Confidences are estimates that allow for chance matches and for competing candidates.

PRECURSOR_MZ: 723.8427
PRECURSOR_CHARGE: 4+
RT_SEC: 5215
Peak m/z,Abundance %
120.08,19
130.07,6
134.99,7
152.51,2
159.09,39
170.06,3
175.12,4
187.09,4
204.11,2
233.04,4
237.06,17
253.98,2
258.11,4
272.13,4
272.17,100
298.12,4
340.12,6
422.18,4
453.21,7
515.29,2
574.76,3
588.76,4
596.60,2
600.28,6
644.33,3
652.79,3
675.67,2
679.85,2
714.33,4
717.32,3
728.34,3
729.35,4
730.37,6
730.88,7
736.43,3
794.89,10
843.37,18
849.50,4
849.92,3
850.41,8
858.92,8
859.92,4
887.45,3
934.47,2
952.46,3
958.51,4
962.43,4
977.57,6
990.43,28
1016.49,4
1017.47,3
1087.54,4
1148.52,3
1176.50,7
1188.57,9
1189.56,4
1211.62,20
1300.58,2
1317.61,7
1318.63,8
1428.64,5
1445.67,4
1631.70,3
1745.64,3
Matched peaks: 175.12 -> y1, 272.17 -> y2, 515.29 -> y4, 958.51 -> y8, 644.33 -> y11^2+, 679.85 -> y12^2+, 730.37 -> y13^2+, 794.89 -> y14^2+, 858.92 -> y15^2+, 340.12 -> b3, 453.21 -> b4, 600.28 -> b5, 728.34 -> b6, 843.37 -> b7, 422.18 -> b7^2+, 990.43 -> b8, 1176.50 -> b9, 588.76 -> b9^2+, 652.79 -> b10^2+, 717.32 -> b11^2+, 849.92 -> y15-H2O^2+, 850.41 -> y15-NH3^2+, 1016.49 -> y17-H2O^2+, 962.43 -> a8, 1148.52 -> a9, 258.11 -> QE internal, 120.08 -> immonium F, 159.09 -> immonium W
Proposed peptides: {"DSHIFQDFWQETAESLNTLDKDPR": "confident"}
PTMs: none | Elemental formula: C127H186N34O44 | Bonds covered: 15 of 23 | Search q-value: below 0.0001 | Protein: E3 ubiquitin-protein ligase RNF213 (Rnf213, E9Q555) | Position in protein: 1205-1228 | Species: Mus musculus | Residues whose order the peaks leave open: D1-H3, E14-L16, N17-D20, K21-D22

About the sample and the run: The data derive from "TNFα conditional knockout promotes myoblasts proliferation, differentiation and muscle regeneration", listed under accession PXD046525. Sample organism: Mus musculus. Sample details: material: primary myoblasts; genotype: floxed control (Tnf flox); time: 2 days differentiation; extract: nuclear protein fraction. The protease used was trypsin. Instrument: Orbitrap Exploris 480 (fragmentation by HCD).